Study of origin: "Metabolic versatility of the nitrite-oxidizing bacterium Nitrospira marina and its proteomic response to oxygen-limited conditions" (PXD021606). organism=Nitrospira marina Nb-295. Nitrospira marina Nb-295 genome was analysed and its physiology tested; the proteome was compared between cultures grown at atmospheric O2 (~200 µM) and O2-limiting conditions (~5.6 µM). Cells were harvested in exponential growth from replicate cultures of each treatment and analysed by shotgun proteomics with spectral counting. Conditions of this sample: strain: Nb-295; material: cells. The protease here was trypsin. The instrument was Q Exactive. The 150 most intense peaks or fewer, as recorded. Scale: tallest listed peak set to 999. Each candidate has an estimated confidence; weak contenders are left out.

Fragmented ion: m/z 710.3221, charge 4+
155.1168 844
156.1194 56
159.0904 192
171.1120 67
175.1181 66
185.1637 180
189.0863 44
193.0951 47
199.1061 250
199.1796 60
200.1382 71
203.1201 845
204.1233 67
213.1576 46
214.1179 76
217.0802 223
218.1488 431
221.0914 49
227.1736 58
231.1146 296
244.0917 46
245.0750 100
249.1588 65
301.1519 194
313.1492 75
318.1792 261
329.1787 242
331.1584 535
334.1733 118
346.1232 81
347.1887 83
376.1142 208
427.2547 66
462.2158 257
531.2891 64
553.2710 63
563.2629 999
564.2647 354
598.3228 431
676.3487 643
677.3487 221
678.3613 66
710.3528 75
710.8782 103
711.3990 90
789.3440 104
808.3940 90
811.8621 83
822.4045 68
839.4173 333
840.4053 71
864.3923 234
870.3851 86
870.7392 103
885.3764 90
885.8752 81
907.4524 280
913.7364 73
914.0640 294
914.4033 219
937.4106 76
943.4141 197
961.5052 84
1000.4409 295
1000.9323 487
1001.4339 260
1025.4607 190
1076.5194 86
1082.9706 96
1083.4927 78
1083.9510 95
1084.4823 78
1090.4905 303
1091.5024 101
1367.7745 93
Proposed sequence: VMEDAKN[Deamidated]VENDRYAFSEYISEEAK
Match probability: 85%
Modifications: deamidation on N7; Chemical formula: C122H184N30O46S; Error: -3.8 ppm; Intensity explained: 40%; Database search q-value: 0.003; From protein: 2-oxoacid:ferredoxin oxidoreductase, beta subunit (forB, A0A0K2G8D4); Protein positions: 250-273; Neutral mass: 2837.259 Da
Peak annotations: y2-H2O = 200.14 | a2 = 203.12 | a2 iso1 = 204.12 | y2 = 218.15 | b2 = 231.11 | y3-H2O = 329.18 | internal SEE = 346.12 | y3 = 347.19 | internal MED = 376.11 | y5 = 563.26 | y5 iso1 = 564.26 | y6 = 676.35 | y6 iso1 = 677.35 | b7 = 789.34 | y7 = 839.42 | b8-H2O = 870.39 | y23³⁺ = 913.74 | b17²⁺ = 1000.44 | y17²⁺ = 1025.46 | y18²⁺ = 1082.97